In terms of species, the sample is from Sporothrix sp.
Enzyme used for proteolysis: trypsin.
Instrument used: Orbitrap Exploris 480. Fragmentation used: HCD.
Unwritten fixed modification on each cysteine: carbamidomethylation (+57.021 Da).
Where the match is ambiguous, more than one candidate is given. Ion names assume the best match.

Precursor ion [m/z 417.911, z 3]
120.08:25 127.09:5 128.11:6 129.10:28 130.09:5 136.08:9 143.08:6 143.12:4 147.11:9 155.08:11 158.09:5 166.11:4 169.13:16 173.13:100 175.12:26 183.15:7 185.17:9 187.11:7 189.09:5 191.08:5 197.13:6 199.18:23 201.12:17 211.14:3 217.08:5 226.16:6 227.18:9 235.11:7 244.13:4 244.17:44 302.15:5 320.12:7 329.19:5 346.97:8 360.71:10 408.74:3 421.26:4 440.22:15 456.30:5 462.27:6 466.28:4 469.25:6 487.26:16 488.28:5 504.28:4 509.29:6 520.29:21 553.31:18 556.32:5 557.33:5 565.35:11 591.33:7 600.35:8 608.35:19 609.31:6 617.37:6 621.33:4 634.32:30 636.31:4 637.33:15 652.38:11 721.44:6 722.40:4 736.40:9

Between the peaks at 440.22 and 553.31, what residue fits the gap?
Spacing 113.09 -> leucine or isoleucine (L/I), residue mass 113.08.

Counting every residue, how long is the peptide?
12 residues in total.

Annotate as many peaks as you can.
175.12 → y1
329.19 → y3
487.26 → y5
244.13 → y5++
600.35 → y6
440.22 → b4
553.31 → b5
652.38 → b6
462.27 → b9++
158.09 → y1-NH3
469.25 → y5-H2O
504.28 → y10-NH3++

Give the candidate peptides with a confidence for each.
ARPDIVIGTPGR [0.99]